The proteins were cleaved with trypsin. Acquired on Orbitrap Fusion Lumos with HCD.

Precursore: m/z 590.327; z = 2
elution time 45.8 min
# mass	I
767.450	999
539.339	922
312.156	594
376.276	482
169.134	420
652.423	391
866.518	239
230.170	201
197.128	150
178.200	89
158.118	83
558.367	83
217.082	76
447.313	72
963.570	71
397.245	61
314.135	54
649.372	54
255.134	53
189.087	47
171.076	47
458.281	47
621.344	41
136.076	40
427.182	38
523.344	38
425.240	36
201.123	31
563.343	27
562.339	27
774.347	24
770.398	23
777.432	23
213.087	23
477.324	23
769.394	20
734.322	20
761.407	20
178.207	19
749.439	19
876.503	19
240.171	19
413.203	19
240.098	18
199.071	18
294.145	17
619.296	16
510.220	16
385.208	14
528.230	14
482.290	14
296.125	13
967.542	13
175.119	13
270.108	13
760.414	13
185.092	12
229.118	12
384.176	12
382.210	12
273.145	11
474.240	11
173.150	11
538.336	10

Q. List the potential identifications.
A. TDPVDIYK[TMT6plex]
Estimated probability: 99%

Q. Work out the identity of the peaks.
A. y4 767.45 | y2 539.34 | internal-DPV 312.16 | y1 376.28 | internal-PV-CO 169.13 | y3 652.42 | y5 866.52 | intact tag 230.17 | internal-PV 197.13 | b2 217.08 | y6 963.57 | b3 314.14 | a2 189.09 | immonium Y 136.08 | internal-DPVD 427.18 | internal-PVDI 425.24 | internal-DI-CO 201.12 | internal-DP 213.09 | y4-H2O 749.44 | b4 413.20 | b2-H2O 199.07 | b5-H2O 510.22 | a4 385.21 | b5 528.23 | y6 2+ 482.29 | b3-H2O 296.13 | internal-DP-CO 185.09 | internal-DI 229.12

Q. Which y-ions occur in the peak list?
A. y1, y2, y3, y4, y5 and y6.

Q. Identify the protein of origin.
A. Ras GTPase-activating-like protein IQGAP1 (Iqgap1, Q9JKF1), residues 1089 to 1096.

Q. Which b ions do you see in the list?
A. b2, b3, b4 and b5.